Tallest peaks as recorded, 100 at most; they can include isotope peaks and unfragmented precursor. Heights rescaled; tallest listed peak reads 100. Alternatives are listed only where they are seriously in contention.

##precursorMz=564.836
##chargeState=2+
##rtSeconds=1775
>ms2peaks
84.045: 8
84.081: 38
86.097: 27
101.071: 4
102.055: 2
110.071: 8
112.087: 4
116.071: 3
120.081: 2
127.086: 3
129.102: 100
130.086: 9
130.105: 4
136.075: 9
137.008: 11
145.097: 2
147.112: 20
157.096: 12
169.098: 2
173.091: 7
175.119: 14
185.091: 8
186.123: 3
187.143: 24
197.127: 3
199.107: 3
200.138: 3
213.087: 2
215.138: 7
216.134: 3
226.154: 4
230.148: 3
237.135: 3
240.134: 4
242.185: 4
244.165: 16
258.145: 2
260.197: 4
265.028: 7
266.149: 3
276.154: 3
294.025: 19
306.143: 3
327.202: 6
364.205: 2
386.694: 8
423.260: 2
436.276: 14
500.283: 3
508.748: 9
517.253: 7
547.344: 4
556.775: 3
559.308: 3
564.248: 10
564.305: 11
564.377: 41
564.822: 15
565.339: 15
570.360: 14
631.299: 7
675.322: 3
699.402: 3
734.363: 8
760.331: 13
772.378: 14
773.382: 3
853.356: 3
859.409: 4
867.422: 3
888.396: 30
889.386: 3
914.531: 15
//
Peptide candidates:
* TLSKEPTKPK (0.98)
Modified residues: none
Elemental formula: C50H89N13O16
Monoisotopic mass: 1127.6550 Da
Share of listed intensity explained: 43%
Backbone bonds with an ion: 5 of 9
Observed mass: 1127.657 Da
Peaks accounted for: 84.045 imm. E-H2O | 84.081 imm. K-NH3 | 86.097 imm. L/I | 102.055 imm. E | 129.102 y1-H2O | 130.086 y1-NH3 | 130.105 y1-H2O+i | 147.112 y1 | 187.143 a2 | 197.127 b2-H2O | 215.138 b2 | 226.154 y2-H2O | 244.165 y2 | 327.202 internal PTK | 559.308 b5 | 570.360 y5 | 699.402 y6 | 914.531 y8

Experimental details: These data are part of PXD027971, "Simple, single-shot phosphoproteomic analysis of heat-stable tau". The study covers Macaca mulatta and Rattus norvegicus. The sample: material: dorsolateral prefrontal cortex; time: 15.5 years of age; age group: young; extract: heat-stable fraction, total lysate (unenriched). Proteins were cut into peptides with trypsin. Which instrument? Q Exactive.